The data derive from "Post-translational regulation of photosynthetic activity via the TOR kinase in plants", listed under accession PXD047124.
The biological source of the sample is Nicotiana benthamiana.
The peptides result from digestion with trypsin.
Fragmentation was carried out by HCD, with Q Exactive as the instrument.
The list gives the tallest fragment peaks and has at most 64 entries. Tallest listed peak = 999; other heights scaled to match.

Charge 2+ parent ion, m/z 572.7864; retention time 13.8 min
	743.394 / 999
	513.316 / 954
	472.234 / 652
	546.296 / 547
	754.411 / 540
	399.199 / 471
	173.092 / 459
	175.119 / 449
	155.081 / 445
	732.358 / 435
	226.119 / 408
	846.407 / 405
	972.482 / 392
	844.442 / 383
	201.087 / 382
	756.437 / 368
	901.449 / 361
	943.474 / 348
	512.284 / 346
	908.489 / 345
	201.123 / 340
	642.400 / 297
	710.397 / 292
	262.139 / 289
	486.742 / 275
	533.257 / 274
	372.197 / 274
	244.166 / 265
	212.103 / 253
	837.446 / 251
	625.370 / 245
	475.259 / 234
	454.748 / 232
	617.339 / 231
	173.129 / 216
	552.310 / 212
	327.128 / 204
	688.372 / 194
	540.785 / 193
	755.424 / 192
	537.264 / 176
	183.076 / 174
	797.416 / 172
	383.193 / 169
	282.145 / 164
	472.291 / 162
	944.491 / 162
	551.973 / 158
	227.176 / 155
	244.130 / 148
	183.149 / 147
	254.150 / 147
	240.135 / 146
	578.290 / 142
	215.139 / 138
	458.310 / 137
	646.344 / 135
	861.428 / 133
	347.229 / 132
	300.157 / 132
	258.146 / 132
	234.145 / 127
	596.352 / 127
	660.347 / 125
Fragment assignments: 155.081 is b2-18; 173.092 is b2; 226.119 is b3-18; 244.130 is b3; 262.139 is y2; 399.199 is y3; 454.748 is y8-64(2+); 486.742 is y8(2+); 512.284 is y4; 537.264 is y9(2+); 540.785 is p-64(2+); 625.370 is y5; 754.411 is y6; 837.446 is y7-64; 901.449 is y7; 908.489 is y8-64; 972.482 is y8
Peptide call: ATAM[Oxidation]ELLHDK [0.99]
Mods: oxidation on M4
Formula: C48H81N13O17S
Precursor mass error: -1.0 ppm
Explained intensity: 31%
Backbone bonds with an ion: 8 of 9
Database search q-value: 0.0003
Measured neutral mass: 1143.558 Da